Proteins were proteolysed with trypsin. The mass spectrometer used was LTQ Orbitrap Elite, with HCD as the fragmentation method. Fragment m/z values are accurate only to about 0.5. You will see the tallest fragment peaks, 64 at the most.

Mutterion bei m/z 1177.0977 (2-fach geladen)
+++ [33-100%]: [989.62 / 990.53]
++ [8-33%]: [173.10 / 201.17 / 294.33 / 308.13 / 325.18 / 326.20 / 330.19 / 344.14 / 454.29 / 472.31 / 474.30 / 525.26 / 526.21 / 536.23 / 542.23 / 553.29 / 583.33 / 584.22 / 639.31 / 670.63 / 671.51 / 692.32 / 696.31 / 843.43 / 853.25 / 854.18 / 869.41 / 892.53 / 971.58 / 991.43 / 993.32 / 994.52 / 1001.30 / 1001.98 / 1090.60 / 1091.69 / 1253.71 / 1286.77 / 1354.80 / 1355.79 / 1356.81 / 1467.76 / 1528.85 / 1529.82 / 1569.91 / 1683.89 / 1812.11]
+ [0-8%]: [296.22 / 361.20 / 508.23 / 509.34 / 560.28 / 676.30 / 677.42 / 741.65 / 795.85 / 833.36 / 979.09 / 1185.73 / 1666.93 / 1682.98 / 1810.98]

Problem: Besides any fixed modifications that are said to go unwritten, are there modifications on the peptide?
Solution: Negative.

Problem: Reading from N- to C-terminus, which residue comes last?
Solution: Lysine, symbol K.

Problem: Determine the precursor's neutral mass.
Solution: Mass (neutral) 2352.181 Da, computed as (m/z − 1.00728) × 2.

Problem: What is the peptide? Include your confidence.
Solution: QTIEAGANTITYTPPTSAELFK - almost certain, 99%

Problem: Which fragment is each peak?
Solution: 989.62 y9, 990.53 y9 13C, 1354.80 y12, 1355.79 y12 13C, 1090.60 y10, 1253.71 y11, 583.33 b6-NH3, 472.31 b4, 526.21 b5-NH3, 525.26 b5-H2O, 1467.76 y13, 869.41 b9-NH3, 326.20 b3-NH3, 892.53 y8, 454.29 b4-H2O, 1812.11 y17 13C, 294.33 y2, 325.18 b3-H2O, 536.23 y4, 1683.89 y15 13C, 971.58 a10 or y9-H2O, 677.42 y6-NH3, 1682.98 y15, 1810.98 y17, 676.30 y6-H2O